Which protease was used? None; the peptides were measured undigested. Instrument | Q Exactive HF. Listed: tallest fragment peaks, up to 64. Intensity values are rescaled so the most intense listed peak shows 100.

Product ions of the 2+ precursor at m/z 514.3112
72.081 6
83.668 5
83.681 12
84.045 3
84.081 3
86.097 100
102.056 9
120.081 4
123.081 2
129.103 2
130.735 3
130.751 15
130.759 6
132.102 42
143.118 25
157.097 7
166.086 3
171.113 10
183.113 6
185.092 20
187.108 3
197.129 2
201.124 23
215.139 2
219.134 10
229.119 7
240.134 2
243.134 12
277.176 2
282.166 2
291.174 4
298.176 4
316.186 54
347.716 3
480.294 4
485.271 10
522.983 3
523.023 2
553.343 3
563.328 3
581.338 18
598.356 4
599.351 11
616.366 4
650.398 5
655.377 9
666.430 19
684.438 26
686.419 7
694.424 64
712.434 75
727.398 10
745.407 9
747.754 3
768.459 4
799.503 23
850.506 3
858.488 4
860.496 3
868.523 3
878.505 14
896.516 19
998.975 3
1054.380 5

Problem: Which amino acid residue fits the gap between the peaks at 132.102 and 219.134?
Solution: The gap amounts to 87.032; the matching residue is serine (S) at residue mass 87.032.

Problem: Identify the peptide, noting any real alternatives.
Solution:
1. EVIRTLPSL	confident

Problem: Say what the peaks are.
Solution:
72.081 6 imm. V
83.668 5 unknown
83.681 12 unknown
84.045 3 imm. E-H2O
84.081 3 unknown
86.097 100 imm. L/I
102.056 9 a1
120.081 4 unknown
123.081 2 unknown
129.103 2 unknown
130.735 3 unknown
130.751 15 unknown
130.759 6 unknown
132.102 42 y1
143.118 25 unknown
157.097 7 int PS-CO
166.086 3 unknown
171.113 10 unknown
183.113 6 unknown
185.092 20 int PS
187.108 3 unknown
197.129 2 int TL-H2O
201.124 23 a2
215.139 2 int TL
219.134 10 y2
229.119 7 b2
240.134 2 unknown
243.134 12 unknown
277.176 2 unknown
282.166 2 unknown
291.174 4 b5-H2O++
298.176 4 y3-H2O
316.186 54 y3
347.716 3 b6-H2O++
480.294 4 b4-H2O
485.271 10 unknown
522.983 3 unknown
523.023 2 unknown
553.343 3 unknown
563.328 3 unknown
581.338 18 b5-H2O
598.356 4 unknown
599.351 11 b5
616.366 4 unknown
650.398 5 unknown
655.377 9 unknown
666.430 19 unknown
684.438 26 a6
686.419 7 y6
694.424 64 b6-H2O
712.434 75 b6
727.398 10 unknown
745.407 9 unknown
747.754 3 unknown
768.459 4 unknown
799.503 23 y7
850.506 3 unknown
858.488 4 unknown
860.496 3 unknown
868.523 3 a8
878.505 14 b8-H2O
896.516 19 b8
998.975 3 unknown
1054.380 5 unknown

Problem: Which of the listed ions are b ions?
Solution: b2, b5, b6 and b8.

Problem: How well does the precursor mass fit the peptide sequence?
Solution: Theoretical m/z 514.3109; mass error +0.5 ppm.

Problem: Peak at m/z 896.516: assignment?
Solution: m/z 896.516 = b8; the first 8 residues (EVIRTLPS), charge 1+.